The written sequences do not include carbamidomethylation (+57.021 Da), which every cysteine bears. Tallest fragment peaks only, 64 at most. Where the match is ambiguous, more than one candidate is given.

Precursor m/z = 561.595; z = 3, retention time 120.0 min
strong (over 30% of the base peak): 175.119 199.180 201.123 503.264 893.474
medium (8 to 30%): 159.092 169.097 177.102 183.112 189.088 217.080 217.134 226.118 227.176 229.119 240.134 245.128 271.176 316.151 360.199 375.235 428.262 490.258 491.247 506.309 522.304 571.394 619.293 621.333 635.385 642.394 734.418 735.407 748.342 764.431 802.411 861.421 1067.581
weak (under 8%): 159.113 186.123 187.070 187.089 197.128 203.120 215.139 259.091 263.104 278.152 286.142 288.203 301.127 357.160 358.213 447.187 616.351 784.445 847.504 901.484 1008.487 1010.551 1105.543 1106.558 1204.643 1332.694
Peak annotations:
ion	m/z
y1 +R	175.119
y3 +GQ	360.199
y4 +M	491.247
y5 +Q	619.293
y6 +E	748.342
y7 +L	861.421
y8 +F	1008.487
y9 +P	1105.543
b2 +SE	217.080
b3 +V	316.151
b4 +M	447.187
a2	189.088
Top candidate: SEVMMPFLEQMGQR
Chance of being right: 99%
Mods: none
Explained intensity: 20%
Backbone bonds with an ion: 11 of 13
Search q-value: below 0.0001
From protein: GTPase Era (era, Q1LKN2)
Protein positions: 147-160
Order taken from the database: S1-E2, G12-Q13
Probable co-eluting peptide: AGFDGVEVHGAHGYLLDAFLR [z=4] - y2 288.203, y4 506.309, y5 621.333, y6 734.418, y7 847.504, y9 1067.581, y10 1204.643, y12 1332.694

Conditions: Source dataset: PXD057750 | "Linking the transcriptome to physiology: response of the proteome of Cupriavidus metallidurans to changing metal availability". The material is from Cupriavidus metallidurans CH34. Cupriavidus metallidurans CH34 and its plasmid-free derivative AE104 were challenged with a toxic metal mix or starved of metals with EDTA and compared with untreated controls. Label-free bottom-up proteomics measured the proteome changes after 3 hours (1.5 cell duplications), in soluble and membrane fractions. Experimental condition: medium: Tris-buffered mineral salt medium with sodium gluconate. Digest: trypsin. Spectra were acquired by HCD fragmentation; the instrument was Orbitrap Exploris 480.